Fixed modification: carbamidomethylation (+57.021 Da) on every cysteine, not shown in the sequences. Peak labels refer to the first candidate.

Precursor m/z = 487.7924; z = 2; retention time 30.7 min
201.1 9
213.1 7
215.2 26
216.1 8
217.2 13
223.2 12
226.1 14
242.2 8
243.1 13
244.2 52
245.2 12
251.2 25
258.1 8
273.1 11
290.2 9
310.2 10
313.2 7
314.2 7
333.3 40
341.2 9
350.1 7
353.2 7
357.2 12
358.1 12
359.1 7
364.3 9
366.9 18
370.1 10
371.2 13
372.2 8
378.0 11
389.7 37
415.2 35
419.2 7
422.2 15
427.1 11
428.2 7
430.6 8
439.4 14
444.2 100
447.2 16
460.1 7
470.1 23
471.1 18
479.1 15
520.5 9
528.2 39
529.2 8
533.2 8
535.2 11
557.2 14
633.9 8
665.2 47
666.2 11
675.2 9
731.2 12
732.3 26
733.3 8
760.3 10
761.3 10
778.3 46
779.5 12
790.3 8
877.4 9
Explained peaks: y2 (244.2), y3 (358.1), y4 (415.2), y5 (528.2), y6 (665.2), y6²⁺ (333.3), y7 (778.3), y7²⁺ (389.7), y8 (877.4), y8²⁺ (439.4), b3 (310.2), b4 (447.2), b7 (731.2), y2-H2O (226.1), y3-NH3 (341.2), a4 (419.2), y5+i (529.2), y6+i (666.2), y7+i (779.5)
Possible sequences:
  PVIHIGNPK, high
Mods: none | Chemical formula: C45H75N13O11 | Monoisotopic mass: 973.5709 Da | Precursor mass error: -0.7 ppm | Explained intensity: 42% | Cleavages seen: 7 of 8 | From protein: Putative efflux system component YknX (yknX, O31710) | Protein positions: 209-217 | Observed mass: 973.570 Da | Order not shown by the fragments: P8-K9

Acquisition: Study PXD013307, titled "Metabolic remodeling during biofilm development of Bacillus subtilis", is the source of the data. This one is from Bacillus subtilis subsp. subtilis NCIB 3610 = ATCC 6051 = DSM 10. Conditions of this sample: strain: NCIB 3610; material: pellicle biofilm cells; time: 28 h. Proteins were subjected to digestion with trypsin. Ion dissociation was performed by HCD. MS2 resolution: low (0.5 m/z tolerance).